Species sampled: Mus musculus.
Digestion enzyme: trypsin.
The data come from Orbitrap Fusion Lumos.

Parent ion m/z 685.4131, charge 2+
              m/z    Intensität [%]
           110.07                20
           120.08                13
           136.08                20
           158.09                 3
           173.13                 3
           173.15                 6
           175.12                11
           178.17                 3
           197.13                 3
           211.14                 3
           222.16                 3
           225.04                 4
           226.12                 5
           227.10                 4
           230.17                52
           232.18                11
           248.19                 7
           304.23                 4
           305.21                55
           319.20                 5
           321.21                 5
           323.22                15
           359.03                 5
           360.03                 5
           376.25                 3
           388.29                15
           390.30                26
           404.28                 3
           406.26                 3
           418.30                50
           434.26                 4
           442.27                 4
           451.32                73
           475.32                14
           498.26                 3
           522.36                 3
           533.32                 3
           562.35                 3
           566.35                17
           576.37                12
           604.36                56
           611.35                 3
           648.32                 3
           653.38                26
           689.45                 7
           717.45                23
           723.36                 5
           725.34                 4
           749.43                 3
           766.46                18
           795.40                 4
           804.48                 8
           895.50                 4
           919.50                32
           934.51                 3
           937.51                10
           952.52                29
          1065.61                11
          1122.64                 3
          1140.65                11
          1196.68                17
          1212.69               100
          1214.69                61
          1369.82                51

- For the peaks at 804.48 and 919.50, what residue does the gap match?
  Peak-to-peak difference 115.02; matches aspartate (D), residue mass 115.03.

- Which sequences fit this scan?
  [TMTpro]-LGELSDK[TMTpro] (99%)

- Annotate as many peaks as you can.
  305.21 [cleaved tag], 390.30 [a1+], 418.30 [b1+], 451.32 [y1+], 475.32 [b2+], 566.35 [y2+], 576.37 [a3+], 604.36 [b3+], 653.38 [y3+], 689.45 [a4+], 717.45 [b4+], 749.43 [y4-NH3+], 766.46 [y4+], 804.48 [b5+], 895.50 [y5+], 919.50 [b6+], 934.51 [y6-H2O+], 952.52 [y6+], 1369.82 [p+]

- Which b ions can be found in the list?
  b1, b2, b3, b4, b5 and b6.

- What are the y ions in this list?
  y1, y2, y3, y4, y5 and y6.

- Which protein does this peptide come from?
  Clathrin interactor 1 (Clint1, Q99KN9), residues 209 to 215.

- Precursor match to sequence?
  The calculated m/z comes out at 685.4128, for an error of +0.5 ppm.